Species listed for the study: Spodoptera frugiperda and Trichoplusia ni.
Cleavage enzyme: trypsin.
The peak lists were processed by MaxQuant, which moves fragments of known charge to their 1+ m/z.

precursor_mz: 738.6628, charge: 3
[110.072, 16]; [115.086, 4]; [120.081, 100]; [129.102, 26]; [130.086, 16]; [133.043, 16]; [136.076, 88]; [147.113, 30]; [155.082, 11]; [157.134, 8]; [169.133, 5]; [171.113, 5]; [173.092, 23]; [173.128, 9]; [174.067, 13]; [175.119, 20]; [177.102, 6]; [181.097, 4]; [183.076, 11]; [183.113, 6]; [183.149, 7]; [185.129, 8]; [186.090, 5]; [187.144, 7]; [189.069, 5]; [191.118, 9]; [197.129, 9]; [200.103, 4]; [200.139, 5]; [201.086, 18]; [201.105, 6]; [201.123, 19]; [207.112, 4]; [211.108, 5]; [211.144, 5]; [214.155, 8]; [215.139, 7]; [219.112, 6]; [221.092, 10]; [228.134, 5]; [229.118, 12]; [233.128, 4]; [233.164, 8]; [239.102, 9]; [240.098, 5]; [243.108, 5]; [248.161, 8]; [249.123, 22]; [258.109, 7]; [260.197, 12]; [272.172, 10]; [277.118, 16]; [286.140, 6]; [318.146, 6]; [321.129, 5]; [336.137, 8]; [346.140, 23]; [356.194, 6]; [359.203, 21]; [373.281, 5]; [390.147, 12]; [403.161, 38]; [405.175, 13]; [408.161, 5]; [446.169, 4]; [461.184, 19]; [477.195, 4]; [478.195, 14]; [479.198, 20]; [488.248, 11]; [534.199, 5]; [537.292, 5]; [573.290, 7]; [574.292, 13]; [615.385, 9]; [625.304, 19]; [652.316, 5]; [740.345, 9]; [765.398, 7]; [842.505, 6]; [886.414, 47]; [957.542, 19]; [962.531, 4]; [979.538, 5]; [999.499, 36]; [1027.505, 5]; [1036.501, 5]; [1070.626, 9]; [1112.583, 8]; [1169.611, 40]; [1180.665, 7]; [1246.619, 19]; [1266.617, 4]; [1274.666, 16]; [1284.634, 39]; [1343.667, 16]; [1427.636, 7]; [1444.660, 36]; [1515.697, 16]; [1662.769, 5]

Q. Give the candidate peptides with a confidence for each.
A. EAYGMFAC[Carbamidomethyl]N[Deamidated]GLLFNHESPR - secure, 99%

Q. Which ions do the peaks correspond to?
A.
mz,ion
110.072,imm H
120.081,imm F
133.043,imm C(cam)
136.076,imm Y
171.113,internal GL
173.092,a2
175.119,y1
183.076,b2-18
189.069,internal GM
191.118,internal FA-28
201.086,b2
219.112,internal FA
221.092,internal YG
272.172,y2
286.140,internal N[Deamidated]GL
336.137,internal GMF
346.140,b3-18
359.203,y3
403.161,b4-18
446.169,internal C[Carbamidomethyl]N[Deamidated]GL
488.248,y4
534.199,b5-18
625.304,y5
886.414,y7
999.499,y8
1112.583,y9
1169.611,y10
1266.617,y11-18
1284.634,y11
1427.636,y12-17
1444.660,y12
1515.697,y13
1662.769,y14